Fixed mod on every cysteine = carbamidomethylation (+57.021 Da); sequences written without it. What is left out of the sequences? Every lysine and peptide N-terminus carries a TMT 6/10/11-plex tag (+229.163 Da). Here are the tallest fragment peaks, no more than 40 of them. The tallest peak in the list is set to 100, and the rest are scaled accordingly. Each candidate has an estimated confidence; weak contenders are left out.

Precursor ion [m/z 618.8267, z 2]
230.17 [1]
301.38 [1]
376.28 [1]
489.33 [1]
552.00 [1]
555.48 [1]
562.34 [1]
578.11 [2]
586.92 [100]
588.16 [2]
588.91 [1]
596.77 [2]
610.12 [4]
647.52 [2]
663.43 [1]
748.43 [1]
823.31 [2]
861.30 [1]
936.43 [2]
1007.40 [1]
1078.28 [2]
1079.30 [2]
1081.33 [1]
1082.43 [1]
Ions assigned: nothing assigned
Top candidate: M[+15.9949]LEENLSR (60%) or something unlisted (40%)

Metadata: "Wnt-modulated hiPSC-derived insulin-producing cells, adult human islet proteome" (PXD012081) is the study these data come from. The biological material was derived from Homo sapiens. Sample details: run type: fraction series; material: hiPSC-derived pancreatic endocrine cells and adult pancreatic islets (mixed in TMT pool); extract: basic pH reversed-phase peptide fraction. The proteins underwent trypsin digestion. These are CID spectra acquired on Orbitrap Fusion. Fragment m/z values are accurate only to about 0.5.